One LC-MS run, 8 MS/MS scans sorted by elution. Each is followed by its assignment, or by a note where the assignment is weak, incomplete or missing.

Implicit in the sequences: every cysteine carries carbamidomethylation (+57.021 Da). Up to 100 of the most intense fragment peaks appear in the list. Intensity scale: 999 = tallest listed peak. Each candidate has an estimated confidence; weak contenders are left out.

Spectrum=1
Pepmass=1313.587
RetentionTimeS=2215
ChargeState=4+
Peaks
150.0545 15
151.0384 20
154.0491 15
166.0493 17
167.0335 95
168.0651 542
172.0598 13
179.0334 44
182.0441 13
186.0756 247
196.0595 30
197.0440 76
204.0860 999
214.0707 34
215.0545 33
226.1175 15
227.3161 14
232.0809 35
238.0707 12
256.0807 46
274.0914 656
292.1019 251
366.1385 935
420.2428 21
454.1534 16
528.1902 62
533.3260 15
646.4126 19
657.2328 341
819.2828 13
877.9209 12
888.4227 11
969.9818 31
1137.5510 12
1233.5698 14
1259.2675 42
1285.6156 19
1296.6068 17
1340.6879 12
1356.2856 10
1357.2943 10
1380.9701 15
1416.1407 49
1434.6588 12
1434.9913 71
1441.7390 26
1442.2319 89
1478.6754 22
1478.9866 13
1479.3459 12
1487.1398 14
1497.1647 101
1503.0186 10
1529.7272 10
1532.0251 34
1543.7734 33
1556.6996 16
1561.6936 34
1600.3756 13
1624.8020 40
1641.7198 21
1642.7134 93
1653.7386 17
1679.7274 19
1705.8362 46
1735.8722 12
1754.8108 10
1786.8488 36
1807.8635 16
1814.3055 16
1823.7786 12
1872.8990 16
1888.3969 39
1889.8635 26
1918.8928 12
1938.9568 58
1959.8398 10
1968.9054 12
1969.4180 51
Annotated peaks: no assignments
Top hit: none found

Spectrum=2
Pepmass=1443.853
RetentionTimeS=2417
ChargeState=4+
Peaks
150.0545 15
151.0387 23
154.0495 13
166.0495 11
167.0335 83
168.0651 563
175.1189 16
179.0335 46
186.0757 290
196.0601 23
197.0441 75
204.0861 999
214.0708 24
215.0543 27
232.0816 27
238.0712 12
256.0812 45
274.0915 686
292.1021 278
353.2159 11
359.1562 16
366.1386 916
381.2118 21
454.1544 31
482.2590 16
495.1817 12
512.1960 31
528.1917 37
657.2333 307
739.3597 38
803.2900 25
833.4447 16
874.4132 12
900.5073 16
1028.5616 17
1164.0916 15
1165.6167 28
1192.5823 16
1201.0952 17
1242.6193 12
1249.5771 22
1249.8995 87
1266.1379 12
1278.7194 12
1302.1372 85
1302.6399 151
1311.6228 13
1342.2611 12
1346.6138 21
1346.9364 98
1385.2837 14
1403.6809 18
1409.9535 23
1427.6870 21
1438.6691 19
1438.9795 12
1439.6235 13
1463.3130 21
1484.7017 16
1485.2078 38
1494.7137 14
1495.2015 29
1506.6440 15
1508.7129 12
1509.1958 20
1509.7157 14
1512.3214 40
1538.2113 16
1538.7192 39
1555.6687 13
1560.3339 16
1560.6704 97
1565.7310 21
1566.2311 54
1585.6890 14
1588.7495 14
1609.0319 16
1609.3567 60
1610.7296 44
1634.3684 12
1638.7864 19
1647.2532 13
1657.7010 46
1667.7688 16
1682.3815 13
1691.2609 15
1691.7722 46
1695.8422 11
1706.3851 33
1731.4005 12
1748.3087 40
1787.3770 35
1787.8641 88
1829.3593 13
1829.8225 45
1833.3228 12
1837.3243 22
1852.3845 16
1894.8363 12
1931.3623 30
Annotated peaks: 168.0651 -> HexNAc-2H2O | 175.1189 -> y1 | 186.0757 -> HexNAc-H2O | 204.0861 -> HexNAc | 274.0915 -> NeuAc-H2O | 292.1021 -> NeuAc | 366.1386 -> HexHexNAc | 512.1960 -> HexHexNAcFuc | 528.1917 -> Hex2HexNAc | 657.2333 -> HexHexNAcNeuAc | 900.5073 -> y7 | 1028.5616 -> y8 | 1165.6167 -> y9 | 1278.7194 -> y10 | 1302.1372 -> Y1 2+ | 1302.6399 -> Y1 2+ isotope | 1403.6809 -> Y2 2+ | 1484.7017 -> Y3 2+ | 1485.2078 -> Y3 2+ isotope | 1565.7310 -> Y4 2+ | 1566.2311 -> Y4 2+ isotope
Top hit: FN[+3372.1902]LTETSEAEIHQSFQHLLR
Posterior probability: 90%
Also possible: nothing close

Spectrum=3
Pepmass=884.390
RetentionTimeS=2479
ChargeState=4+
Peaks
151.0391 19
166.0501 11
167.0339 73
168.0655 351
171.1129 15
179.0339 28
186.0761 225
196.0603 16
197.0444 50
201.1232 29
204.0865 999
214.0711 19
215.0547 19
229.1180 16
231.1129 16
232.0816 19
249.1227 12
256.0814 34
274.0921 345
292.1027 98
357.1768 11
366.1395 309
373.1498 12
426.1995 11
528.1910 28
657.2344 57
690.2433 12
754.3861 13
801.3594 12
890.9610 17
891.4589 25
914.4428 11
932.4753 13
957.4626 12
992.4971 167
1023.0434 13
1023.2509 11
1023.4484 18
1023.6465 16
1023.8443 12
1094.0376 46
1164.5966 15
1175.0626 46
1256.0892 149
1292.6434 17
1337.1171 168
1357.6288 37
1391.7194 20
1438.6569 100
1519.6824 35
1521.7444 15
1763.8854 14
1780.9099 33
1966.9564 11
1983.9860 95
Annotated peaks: 168.0655 -> HexNAc-2H2O | 186.0761 -> HexNAc-H2O | 201.1232 -> a2 | 204.0865 -> HexNAc | 229.1180 -> b2 | 274.0921 -> NeuAc-H2O | 292.1027 -> NeuAc | 357.1768 -> b3 | 366.1395 -> HexHexNAc | 426.1995 -> b4-H2O | 528.1910 -> Hex2HexNAc | 657.2344 -> HexHexNAcNeuAc | 754.3861 -> y6 | 801.3594 -> b7 | 890.9610 -> Y0 2+ | 891.4589 -> Y0 2+ isotope | 914.4428 -> b8 | 992.4971 -> Y1 2+ | 1094.0376 -> Y2 2+ | 1164.5966 -> b10 | 1175.0626 -> Y3 2+ | 1256.0892 -> Y4 2+ | 1292.6434 -> b11 | 1337.1171 -> Y5 2+ | 1391.7194 -> b12 | 1780.9099 -> Y0 | 1983.9860 -> Y1
Top hit: DLQSLEDILHQVEN[+1751.6242]K isolated at M+2
Posterior probability: 90%
Also possible: nothing close

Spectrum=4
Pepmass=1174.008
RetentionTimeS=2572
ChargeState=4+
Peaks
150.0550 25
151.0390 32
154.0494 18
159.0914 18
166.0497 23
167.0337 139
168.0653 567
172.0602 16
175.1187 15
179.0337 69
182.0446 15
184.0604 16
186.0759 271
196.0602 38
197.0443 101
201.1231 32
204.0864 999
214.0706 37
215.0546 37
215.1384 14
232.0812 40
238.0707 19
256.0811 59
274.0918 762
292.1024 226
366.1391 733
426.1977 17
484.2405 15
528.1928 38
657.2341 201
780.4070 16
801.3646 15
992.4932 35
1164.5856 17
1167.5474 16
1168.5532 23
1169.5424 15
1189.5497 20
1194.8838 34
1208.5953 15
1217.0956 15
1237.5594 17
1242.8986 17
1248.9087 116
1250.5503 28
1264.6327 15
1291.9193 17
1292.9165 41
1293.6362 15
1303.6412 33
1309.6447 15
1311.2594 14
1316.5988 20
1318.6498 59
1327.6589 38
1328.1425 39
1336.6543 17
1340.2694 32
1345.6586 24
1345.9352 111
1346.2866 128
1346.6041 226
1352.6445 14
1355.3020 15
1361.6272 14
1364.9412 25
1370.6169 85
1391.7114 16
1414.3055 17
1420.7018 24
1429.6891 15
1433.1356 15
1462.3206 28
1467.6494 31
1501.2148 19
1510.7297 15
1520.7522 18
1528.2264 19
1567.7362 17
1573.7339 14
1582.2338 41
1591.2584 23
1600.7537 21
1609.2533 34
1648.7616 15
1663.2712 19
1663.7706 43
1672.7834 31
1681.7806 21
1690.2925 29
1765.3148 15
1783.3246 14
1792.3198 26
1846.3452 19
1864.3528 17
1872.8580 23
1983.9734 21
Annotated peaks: 168.0653 -> HexNAc-2H2O | 186.0759 -> HexNAc-H2O | 201.1231 -> a2 | 204.0864 -> HexNAc | 274.0918 -> NeuAc-H2O | 292.1024 -> NeuAc | 366.1391 -> HexHexNAc | 426.1977 -> b4-H2O | 528.1928 -> Hex2HexNAc | 657.2341 -> HexHexNAcNeuAc | 801.3646 -> b7 | 1164.5856 -> b10 | 1264.6327 -> Y1 2+ | 1391.7114 -> b12 | 1520.7522 -> b13 | 1528.2264 -> Y4 2+ | 1609.2533 -> Y5 2+
Top hit: DLQSLEDILHQVENKTSEVK, glycosylated (about 2368 Da of glycan, composition uncertain)
Posterior probability: 90%
Also possible: nothing close

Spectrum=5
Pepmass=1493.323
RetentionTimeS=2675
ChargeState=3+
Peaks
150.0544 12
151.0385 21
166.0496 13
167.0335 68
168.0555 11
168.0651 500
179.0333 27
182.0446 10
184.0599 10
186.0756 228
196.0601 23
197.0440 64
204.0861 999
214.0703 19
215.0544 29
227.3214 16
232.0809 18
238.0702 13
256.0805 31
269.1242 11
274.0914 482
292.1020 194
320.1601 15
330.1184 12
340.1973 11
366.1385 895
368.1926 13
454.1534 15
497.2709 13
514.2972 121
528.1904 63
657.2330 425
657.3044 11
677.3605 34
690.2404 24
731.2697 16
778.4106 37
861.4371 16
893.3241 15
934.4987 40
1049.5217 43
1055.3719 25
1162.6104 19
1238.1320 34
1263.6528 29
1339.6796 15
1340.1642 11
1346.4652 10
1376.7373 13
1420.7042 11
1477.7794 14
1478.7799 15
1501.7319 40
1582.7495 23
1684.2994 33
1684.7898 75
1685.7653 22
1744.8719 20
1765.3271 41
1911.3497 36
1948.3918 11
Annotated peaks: 168.0651 -> HexNAc-2H2O | 186.0756 -> HexNAc-H2O | 204.0861 -> HexNAc | 269.1242 -> int PGN | 274.0914 -> NeuAc-H2O | 292.1020 -> NeuAc | 320.1601 -> b3 | 366.1385 -> HexHexNAc | 368.1926 -> int PGNV | 497.2709 -> y5-NH3 | 514.2972 -> y5 | 528.1904 -> Hex2HexNAc | 657.2330 -> HexHexNAcNeuAc | 677.3605 -> y6 | 778.4106 -> y7 | 861.4371 -> y16-NH3 2+ | 934.4987 -> y9 | 1049.5217 -> y10 | 1162.6104 -> y11 | 1238.1320 -> Y1 2+ | 1263.6528 -> y12 | 1339.6796 -> Y2 2+ | 1376.7373 -> y13 | 1420.7042 -> Y3 2+ | 1477.7794 -> y14 | 1478.7799 -> y14 isotope | 1501.7319 -> Y4 2+ | 1582.7495 -> Y5 2+
Top hit: TAFITN[+2204.7724]FTLTIDGVTYPGNVK isolated at M+1
Posterior probability: 90%
Also possible: nothing close

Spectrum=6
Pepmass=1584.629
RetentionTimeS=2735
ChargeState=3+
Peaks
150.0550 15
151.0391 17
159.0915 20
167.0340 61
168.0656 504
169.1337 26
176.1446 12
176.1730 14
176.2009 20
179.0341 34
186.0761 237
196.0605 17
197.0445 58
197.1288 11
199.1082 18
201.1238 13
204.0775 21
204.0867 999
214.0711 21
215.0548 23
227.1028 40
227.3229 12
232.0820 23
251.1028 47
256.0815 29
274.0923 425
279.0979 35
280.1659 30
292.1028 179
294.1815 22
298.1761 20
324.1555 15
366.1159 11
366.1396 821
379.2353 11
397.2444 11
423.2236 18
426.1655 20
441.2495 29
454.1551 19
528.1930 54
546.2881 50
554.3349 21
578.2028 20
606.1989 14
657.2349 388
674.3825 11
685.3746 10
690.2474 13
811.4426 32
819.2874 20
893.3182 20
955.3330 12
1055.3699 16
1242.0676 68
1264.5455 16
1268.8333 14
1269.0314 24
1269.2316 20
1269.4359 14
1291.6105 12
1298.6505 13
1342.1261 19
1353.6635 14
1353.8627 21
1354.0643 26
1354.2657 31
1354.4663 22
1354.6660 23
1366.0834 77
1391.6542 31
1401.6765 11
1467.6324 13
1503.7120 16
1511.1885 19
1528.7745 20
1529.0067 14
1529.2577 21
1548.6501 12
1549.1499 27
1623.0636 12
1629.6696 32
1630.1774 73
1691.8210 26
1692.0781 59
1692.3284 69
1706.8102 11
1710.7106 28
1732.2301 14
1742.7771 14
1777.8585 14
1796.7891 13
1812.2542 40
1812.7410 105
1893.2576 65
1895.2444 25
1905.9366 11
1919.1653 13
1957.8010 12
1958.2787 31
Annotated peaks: 159.0915 -> imm(W) | 168.0656 -> HexNAc-2H2O | 186.0761 -> HexNAc-H2O | 204.0867 -> HexNAc | 294.1815 -> y2 | 366.1396 -> HexHexNAc | 441.2495 -> y3 | 528.1930 -> Hex2HexNAc | 554.3349 -> y4 | 578.2028 -> a5 | 606.1989 -> b5 | 685.3746 -> y5 | 955.3330 -> b8 | 1264.5455 -> Y0 2+ | 1366.0834 -> Y1 2+ | 1401.6765 -> y12 | 1467.6324 -> Y2 2+ | 1548.6501 -> Y3 2+ | 1549.1499 -> Y3 2+ isotope | 1629.6696 -> Y4 2+ | 1630.1774 -> Y4 2+ isotope | 1710.7106 -> Y5 2+
Top hit: CSDGWSFDATTLDDNGTMLFFK, glycosylated (about 2223 Da of glycan, composition uncertain), taking the precursor as the M+1 isotope peak
Posterior probability: 90%
Also possible: nothing close

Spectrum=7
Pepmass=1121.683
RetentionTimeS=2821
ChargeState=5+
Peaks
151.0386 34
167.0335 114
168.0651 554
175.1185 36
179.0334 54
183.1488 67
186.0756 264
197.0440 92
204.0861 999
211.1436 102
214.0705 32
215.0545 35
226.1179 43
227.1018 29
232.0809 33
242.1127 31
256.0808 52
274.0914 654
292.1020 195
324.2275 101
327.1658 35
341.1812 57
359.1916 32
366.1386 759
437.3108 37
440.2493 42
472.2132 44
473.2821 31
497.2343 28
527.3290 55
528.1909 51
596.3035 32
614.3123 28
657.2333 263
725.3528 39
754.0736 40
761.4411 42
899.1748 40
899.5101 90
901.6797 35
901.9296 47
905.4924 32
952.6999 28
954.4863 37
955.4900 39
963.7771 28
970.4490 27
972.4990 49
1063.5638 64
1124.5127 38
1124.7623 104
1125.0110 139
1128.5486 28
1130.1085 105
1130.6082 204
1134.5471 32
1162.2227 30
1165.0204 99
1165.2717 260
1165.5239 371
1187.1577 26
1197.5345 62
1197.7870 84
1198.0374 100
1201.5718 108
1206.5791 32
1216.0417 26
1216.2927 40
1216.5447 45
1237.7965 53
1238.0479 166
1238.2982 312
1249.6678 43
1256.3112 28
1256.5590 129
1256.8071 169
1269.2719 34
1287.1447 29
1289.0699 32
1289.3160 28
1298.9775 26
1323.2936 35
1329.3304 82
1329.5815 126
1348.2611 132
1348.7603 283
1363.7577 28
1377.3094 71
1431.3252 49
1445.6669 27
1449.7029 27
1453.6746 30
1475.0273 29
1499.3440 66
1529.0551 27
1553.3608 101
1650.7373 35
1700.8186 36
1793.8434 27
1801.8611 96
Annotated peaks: no assignments
Top hit: not identified

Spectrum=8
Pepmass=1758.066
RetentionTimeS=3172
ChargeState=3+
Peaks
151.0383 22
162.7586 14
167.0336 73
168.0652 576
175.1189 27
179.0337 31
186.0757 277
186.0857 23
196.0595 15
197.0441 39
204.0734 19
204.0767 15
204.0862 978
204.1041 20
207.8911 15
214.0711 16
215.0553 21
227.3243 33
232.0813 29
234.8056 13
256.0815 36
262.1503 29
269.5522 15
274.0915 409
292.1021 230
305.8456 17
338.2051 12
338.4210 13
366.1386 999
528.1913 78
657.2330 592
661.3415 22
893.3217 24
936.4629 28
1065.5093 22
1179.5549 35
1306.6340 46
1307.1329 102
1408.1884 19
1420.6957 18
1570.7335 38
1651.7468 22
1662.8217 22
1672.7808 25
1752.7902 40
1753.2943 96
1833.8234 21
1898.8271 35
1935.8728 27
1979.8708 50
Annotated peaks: no assignments
Top hit: none found

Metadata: Experimental condition: material: plasma. Protein digestion was performed with trypsin. The fragmentation method was HCD.